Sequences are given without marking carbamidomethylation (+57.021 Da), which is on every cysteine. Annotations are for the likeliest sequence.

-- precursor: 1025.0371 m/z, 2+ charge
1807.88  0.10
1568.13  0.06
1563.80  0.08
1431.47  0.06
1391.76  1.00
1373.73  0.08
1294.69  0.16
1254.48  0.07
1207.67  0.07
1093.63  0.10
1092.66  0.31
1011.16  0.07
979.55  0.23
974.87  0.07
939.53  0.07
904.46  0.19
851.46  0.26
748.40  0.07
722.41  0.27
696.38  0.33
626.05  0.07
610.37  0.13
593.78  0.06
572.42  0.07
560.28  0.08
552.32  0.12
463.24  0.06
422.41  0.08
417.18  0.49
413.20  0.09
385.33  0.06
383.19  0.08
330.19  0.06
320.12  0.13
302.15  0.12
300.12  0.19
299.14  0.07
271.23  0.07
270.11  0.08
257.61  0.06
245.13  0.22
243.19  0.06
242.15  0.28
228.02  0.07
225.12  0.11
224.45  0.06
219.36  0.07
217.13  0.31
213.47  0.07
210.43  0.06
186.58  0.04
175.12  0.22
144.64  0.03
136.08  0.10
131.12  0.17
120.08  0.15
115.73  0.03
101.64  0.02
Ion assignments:
175.12 y1 +R
552.32 y4 +TYI
722.41 y6 +AV
851.46 y7 +E
979.55 y8 +K
1207.67 y10 +DL
1294.69 y11 +S
1391.76 y12 +P
696.38 y12^2+
1563.80 y14 +GD
904.46 y16^2+ +PF
242.15 b2 +LQ
1373.73 y12-H2O
225.12 b2-NH3
217.13 internal PF-CO
245.13 internal PF
270.11 internal GDP
300.12 internal DPS
302.15 internal PFG
320.12 internal FGD
413.20 internal PSDL
417.18 internal PFGD
120.08 F immonium
136.08 Y immonium
Top hit: LQPFGDPSDLKEAVTYIR
P(correct): 0.99
Modified residues: none
Observed mass: 2048.060 Da
Stretches of unproven order: L1-Q2, P3-F4, G5-D6, D9-L10, A13-V14, T15-I17

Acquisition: Recorded for this sample: run type: standard. Fragmentation type: HCD. Source: synthetic peptides.